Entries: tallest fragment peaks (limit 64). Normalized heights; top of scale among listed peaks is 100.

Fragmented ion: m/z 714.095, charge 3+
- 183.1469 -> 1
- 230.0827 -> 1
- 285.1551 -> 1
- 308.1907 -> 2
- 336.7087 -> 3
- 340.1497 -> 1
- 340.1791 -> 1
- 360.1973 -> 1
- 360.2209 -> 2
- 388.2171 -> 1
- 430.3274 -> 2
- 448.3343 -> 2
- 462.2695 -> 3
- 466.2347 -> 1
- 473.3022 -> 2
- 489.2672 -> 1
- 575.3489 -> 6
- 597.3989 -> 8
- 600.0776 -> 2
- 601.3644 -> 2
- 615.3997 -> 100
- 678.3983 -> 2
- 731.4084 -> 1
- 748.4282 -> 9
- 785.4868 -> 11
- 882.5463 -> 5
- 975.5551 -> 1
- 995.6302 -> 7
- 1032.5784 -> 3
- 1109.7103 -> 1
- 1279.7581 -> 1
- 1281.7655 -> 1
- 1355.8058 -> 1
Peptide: LPPGPIPLPIIGNIFQLNVK
Chance of being right: 99%
Other possibilities: none found
Molecular formula: C104H170N24O24
Calculated monoisotopic mass: 2139.2820 Da
Backbone bonds with an ion: 13 of 19
Measured neutral mass: 2139.263 Da
Stretches of unproven order: L1-P3, G4-P5, P7-L8, N18-K20
What each peak is:
m/z 360.2209: y3
m/z 473.3022: y4
m/z 601.3644: y5
m/z 748.4282: y6
m/z 975.5551: y8
m/z 1032.5784: y9
m/z 1355.8058: y12
m/z 678.3983: y12(2+)
m/z 308.1907: b3
m/z 462.2695: b5
m/z 575.3489: b6
m/z 785.4868: b8
m/z 882.5463: b9
m/z 995.6302: b10
m/z 1279.7581: b13
m/z 731.4084: y6-NH3
m/z 183.1469: a2
m/z 285.1551: internal IGN

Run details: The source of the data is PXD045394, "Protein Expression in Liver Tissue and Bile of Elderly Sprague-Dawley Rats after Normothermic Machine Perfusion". In terms of species, the sample is from Rattus norvegicus. Sample details: strain: Sprague-Dawley; material: liver tissue. Protein cleavage by trypsin. Acquisition instrument: impact II.